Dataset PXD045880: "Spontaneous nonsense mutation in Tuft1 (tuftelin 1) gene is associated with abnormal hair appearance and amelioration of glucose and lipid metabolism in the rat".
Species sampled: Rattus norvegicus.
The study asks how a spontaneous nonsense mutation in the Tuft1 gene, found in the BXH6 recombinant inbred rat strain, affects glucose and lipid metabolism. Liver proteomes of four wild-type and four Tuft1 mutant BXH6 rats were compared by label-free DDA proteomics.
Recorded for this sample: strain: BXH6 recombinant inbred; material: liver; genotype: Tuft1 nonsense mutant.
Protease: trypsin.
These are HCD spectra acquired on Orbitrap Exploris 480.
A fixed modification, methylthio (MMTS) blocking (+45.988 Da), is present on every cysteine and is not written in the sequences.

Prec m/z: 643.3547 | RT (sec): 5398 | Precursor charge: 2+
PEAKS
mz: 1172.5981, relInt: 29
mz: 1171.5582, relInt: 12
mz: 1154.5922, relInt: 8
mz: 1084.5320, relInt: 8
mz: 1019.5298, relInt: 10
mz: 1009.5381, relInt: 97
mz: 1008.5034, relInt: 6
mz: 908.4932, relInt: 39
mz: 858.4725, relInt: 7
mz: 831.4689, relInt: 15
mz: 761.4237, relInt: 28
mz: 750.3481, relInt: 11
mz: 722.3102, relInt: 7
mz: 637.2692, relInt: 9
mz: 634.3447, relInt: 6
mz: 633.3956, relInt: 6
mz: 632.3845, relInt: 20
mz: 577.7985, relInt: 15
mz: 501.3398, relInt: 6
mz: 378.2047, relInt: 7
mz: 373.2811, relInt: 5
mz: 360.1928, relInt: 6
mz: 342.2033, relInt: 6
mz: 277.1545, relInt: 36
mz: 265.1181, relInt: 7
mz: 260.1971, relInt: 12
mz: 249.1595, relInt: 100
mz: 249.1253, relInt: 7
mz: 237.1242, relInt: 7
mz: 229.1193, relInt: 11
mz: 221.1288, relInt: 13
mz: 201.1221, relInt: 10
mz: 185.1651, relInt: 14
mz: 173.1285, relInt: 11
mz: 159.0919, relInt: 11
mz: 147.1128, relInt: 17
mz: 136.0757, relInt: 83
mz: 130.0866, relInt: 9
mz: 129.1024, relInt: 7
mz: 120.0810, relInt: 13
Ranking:
1. IYTFEMQIIK: probable, 90%
PTMs: none; Chemical formula: C61H96N12O16S; Calculated monoisotopic mass: 1284.6788 Da; Mass error: +12.5 ppm; Intensity explained: 79%; Bond coverage: 9 of 9; Precursor neutral mass: 1284.695 Da
Ions assigned:
imm F 120.0810
y1-H2O 129.1024
y1-NH3 130.0866
imm Y 136.0757
y1 147.1128
int(TF-CO) 221.1288
int(YT-CO) 237.1242
int(TF) 249.1253
a2 249.1595
y2 260.1971
int(YT) 265.1181
b2 277.1545
b3-H2O 360.1928
y3 373.2811
b3 378.2047
y4 501.3398
y9-H2O^2+ 577.7985
y5 632.3845
precursor-H2O^2+ 634.3447
y6 761.4237
y7 908.4932
y8 1009.5381
y9-H2O 1154.5922
y9 1172.5981